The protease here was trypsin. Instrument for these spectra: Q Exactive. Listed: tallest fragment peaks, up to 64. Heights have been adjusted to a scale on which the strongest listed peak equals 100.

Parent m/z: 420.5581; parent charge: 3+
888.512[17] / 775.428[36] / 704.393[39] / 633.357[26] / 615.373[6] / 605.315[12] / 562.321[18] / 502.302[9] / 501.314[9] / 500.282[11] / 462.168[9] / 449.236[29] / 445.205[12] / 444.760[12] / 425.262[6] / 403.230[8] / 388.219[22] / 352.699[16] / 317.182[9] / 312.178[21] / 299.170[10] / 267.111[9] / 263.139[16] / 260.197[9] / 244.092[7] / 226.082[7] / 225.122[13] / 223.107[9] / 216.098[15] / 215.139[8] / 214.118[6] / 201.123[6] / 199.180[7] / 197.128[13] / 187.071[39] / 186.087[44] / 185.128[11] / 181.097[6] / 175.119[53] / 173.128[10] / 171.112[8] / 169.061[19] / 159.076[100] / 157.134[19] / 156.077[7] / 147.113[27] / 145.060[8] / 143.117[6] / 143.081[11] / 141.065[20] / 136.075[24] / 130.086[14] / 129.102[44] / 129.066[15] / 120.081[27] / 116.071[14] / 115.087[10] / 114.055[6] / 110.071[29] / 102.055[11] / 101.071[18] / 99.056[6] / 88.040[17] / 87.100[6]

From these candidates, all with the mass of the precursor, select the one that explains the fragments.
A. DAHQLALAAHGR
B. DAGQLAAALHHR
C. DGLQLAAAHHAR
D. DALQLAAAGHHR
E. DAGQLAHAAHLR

Candidate B.

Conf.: near certain, 99%
Labelled peaks: 88.040 is a1; 101.071 is imm(Q); 110.071 is imm(H); 115.087 is internal AA-CO; 129.066 is internal AG; 143.081 is internal AA; 157.134 is internal LA-CO; 159.076 is a2; 169.061 is b2-H2O; 175.119 is y1; 185.128 is internal LA; 186.087 is internal GQ; 187.071 is b2; 214.118 is internal AAA; 216.098 is a3; 225.122 is y3++; 226.082 is b3-H2O; 244.092 is b3; 299.170 is internal GQL; 312.178 is y2; 317.182 is y5++; 352.699 is y6++; 388.219 is y7++; 444.760 is y8++; 449.236 is y3; 500.282 is y9-NH3++; 562.321 is y4; 633.357 is y5; 704.393 is y6; 775.428 is y7; 888.512 is y8